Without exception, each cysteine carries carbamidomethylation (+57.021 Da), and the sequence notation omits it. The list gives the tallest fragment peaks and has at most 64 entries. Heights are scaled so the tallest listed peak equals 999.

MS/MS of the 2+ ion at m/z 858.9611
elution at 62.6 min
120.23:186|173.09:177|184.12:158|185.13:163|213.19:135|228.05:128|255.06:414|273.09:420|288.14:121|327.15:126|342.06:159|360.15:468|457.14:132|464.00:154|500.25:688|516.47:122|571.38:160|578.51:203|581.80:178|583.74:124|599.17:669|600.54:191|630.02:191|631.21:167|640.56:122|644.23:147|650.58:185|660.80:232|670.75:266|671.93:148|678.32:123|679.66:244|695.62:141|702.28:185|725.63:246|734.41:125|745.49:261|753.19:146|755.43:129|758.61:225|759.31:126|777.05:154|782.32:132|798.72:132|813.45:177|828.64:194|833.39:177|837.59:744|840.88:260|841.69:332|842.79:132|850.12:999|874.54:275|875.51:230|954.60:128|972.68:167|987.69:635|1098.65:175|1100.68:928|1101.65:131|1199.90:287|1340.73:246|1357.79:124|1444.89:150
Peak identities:
mz,ion
745.49,y6
874.54,y7 +E
987.69,y8 +I
1100.68,y9 +I
1199.90,y10 +V
600.54,y10(2+)
1357.79,y12 +GT
679.66,y12(2+)
1444.89,y13 +S
758.61,y14(2+) +A
273.09,b3 +(+43.01)-GTA
360.15,b4 +S
972.68,b10
1340.73,y12-17
184.12,b2-18
255.06,b3-18
342.06,b4-18
500.25,b6-18
599.17,b7-18
954.60,b10-18
850.12,parent-18(2+)
1101.65,y9 13C
ID: (+43.01)-GTASGTVIIEDVRVEK
Est. probability: 45%
Could also be: (+43.01)-GTASGTVLIEDVRVEK (45%)
Leucine and isoleucine cannot be told apart here.
Measured neutral mass: 1715.908 Da

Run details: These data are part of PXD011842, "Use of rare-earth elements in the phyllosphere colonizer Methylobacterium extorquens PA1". The sample was taken from Methylorubrum extorquens PA1. Enzyme: trypsin. For these measurements the instrument was Orbitrap Fusion and fragmentation was done by HCD. Fragment masses are of low resolution, good to about 0.5 m/z.